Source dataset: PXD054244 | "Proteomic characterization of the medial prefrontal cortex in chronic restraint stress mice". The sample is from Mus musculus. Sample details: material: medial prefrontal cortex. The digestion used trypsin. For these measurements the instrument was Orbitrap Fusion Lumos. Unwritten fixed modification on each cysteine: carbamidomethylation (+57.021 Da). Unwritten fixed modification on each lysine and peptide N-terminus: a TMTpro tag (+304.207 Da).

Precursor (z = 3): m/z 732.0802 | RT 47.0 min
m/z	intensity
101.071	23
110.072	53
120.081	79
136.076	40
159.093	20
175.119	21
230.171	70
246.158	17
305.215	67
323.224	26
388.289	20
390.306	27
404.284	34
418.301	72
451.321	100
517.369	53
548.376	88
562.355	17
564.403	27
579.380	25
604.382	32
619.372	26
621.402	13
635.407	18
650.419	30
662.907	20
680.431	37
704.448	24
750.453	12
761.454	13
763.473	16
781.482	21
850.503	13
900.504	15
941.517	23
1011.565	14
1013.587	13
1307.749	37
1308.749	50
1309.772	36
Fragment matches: {"y1": 451.321, "y2": 579.380, "y3": 650.419, "b1": 404.284, "b2": 517.369, "b3": 680.431, "b4": 781.482, "b5": 941.517, "y2-NH3": 562.355, "y4-NH3": 761.454, "b4-H2O": 763.473, "imm. Q": 101.071, "imm. F": 120.081, "imm. Y": 136.076, "whole tag": 305.215}
Sequence: VLYTCFQSIQAQK, near certain, 99%
Modifications: only the fixed ones
Monoisotopic mass: 2193.2113 Da
Precursor error: +3.4 ppm
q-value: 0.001
Taxon: Mus musculus
Neutral mass: 2193.219 Da
Residues the ladder does not order: F6-Q10